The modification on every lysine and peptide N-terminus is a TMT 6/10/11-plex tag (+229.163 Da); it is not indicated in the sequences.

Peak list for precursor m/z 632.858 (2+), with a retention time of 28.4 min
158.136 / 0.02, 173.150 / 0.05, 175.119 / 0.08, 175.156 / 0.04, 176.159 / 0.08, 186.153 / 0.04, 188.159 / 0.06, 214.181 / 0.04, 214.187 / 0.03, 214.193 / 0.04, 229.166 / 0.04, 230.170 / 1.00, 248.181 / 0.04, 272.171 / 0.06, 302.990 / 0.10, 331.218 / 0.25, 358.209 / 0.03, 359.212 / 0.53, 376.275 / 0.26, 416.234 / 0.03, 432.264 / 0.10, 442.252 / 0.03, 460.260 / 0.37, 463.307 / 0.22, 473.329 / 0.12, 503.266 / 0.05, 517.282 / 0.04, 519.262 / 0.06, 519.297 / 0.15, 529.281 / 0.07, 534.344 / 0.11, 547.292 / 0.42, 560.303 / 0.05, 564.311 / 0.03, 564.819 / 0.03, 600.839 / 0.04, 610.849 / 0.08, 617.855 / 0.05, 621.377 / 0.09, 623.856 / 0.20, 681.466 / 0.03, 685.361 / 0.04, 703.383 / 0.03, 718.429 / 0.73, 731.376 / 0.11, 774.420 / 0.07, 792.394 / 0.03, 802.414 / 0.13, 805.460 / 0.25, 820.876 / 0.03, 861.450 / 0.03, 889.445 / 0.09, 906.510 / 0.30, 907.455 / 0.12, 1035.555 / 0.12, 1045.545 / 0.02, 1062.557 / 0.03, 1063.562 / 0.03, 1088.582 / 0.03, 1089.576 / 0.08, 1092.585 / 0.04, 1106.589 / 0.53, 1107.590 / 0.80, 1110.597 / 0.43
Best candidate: ETSPSASK (prob. 99%)
Modified residues: only the fixed ones
Chemical formula: C48[13C]8H95N11[15N]2O19
Calculated monoisotopic mass: 1263.7076 Da
Matched intensity: 60%
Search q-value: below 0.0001
Taxon: Equus caballus
Measured neutral mass: 1263.701 Da
Assigned peaks: intact tag 230.170 | y5 718.429 | b1 359.212 | b3 547.292 | b2 460.260 | y7 906.510 | y1 376.275 | y6 805.460 | a1 331.218 | y2 463.307 | precursor-H2O++ 623.856 | a3 519.297 | b6 802.414 | y3 534.344 | b5 731.376 | a2 432.264 | y4 621.377 | b7 889.445 | a6 774.420 | b3-H2O 529.281 | a7 861.450 | b2-H2O 442.252 | a5 703.383

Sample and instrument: The biological source of the sample is Equus caballus. Experimental condition: strain: Warmblood; material: gluteus medius muscle; mixed groups: myofibrillar myopathy and control horses in one TMT10 set; extract: RIPA buffer protein extract, tryptic peptides. Proteins were proteolysed with trypsin. These spectra were measured on Q Exactive HF.